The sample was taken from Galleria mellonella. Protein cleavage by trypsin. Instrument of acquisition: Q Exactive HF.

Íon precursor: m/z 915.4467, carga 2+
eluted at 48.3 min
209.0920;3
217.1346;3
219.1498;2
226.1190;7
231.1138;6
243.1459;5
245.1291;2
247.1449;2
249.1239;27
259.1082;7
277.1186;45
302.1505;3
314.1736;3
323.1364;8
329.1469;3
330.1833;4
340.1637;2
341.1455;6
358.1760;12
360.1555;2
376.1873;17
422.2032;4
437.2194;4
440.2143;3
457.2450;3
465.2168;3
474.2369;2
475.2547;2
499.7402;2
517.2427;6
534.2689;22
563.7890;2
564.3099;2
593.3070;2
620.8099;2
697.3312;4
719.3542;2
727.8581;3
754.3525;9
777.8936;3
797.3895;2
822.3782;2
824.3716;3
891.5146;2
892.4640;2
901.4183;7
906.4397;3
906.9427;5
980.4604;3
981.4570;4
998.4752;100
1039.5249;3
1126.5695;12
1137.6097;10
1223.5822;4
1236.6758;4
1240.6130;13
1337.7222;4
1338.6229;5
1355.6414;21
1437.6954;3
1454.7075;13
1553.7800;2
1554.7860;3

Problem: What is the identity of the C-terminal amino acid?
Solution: Arginine [R].

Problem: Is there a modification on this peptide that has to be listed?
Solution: No, there is none to report.

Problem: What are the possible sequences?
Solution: EFVVDNKPFGYPFDR (confidence 0.99)

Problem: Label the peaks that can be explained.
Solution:
- 437.2194: y3
- 534.2689: y4
- 697.3312: y5
- 754.3525: y6
- 901.4183: y7
- 998.4752: y8
- 499.7402: y8^2+
- 1126.5695: y9
- 563.7890: y9^2+
- 1240.6130: y10
- 620.8099: y10^2+
- 1355.6414: y11
- 1454.7075: y12
- 727.8581: y12^2+
- 1553.7800: y13
- 277.1186: b2
- 376.1873: b3
- 475.2547: b4
- 517.2427: y4-NH3
- 980.4604: y8-H2O
- 981.4570: y8-NH3
- 1223.5822: y10-NH3
- 1338.6229: y11-NH3
- 259.1082: b2-H2O
- 358.1760: b3-H2O
- 457.2450: b4-H2O
- 249.1239: a2
- 906.4397: precursor-H2O^2+
- 906.9427: precursor-NH3^2+
- 217.1346: internal PF-CO
- 219.1498: internal FV-CO
- 243.1459: internal NK
- 245.1291: internal PF
- 247.1449: internal FV
- 302.1505: internal PFG
- 314.1736: internal VVD
- 329.1469: internal VDN
- 360.1555: internal PFD
- 465.2168: internal PFGY
- 1554.7860: y13 M+1

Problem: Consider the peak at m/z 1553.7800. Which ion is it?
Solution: m/z 1553.7800 is labelled y13, which refers to the last 13 residues (VVDNKPFGYPFDR), charge 1+.

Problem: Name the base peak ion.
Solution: Assignment for m/z 998.4752: y8, i.e. the last 8 residues (PFGYPFDR), charge 1+.

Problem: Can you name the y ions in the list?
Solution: y3, y4, y5, y6, y7, y8, y9, y10, y11, y12 and y13.

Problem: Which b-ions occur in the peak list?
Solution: b2, b3 and b4.